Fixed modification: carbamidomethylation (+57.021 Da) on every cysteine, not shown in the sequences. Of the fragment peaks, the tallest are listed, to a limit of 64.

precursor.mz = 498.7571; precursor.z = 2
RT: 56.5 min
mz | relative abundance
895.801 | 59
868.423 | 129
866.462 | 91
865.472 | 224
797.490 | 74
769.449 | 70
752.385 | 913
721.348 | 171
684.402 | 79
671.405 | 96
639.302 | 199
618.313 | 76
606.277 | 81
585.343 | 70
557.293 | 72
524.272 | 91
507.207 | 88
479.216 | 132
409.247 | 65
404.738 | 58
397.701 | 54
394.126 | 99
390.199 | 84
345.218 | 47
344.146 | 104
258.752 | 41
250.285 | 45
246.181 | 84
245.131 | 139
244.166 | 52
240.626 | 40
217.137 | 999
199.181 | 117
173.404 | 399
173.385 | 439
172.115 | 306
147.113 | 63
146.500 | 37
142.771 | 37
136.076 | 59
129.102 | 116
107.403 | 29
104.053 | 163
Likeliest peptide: MIIDDYVK (prob. 0.99)
Mods: none
Formula: C45H73N9O14S
Monoisotopic mass: 995.4998 Da
Precursor mass error: -0.1 ppm
Backbone bonds with an ion: 7 of 7
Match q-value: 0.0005
Protein match: Succinate dehydrogenase hydrophobic membrane anchor subunit (FEAC_26470, A0A0D8FRM8)
Taxon: Ferrimicrobium acidiphilum
Measured neutral mass: 995.500 Da
Order not shown by the fragments: none
Ion assignments: 147.113 is y(1) | 246.181 is y(2) | 409.247 is y(3) | 524.272 is y(4) | 639.302 is y(5) | 752.385 is y(6) | 865.472 is y(7) | 245.131 is b(2) | 129.102 is y(1)-H2O | 217.137 is a(2) | 344.146 is internal-IDD | 394.126 is internal-DDY | 507.207 is internal-IDDY | 104.053 is M immonium | 136.076 is Y immonium

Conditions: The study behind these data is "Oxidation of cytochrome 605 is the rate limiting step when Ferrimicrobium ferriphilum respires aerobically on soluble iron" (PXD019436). Material from Ferrimicrobium acidiphilum DSM 19497 was analysed. Recorded for this sample: run type: fraction series; strain: DSM 19497; material: cells; fraction: basic reverse phase fraction 01. The protease used was trypsin. Tandem mass spectra were obtained on Orbitrap Fusion by means of HCD fragmentation.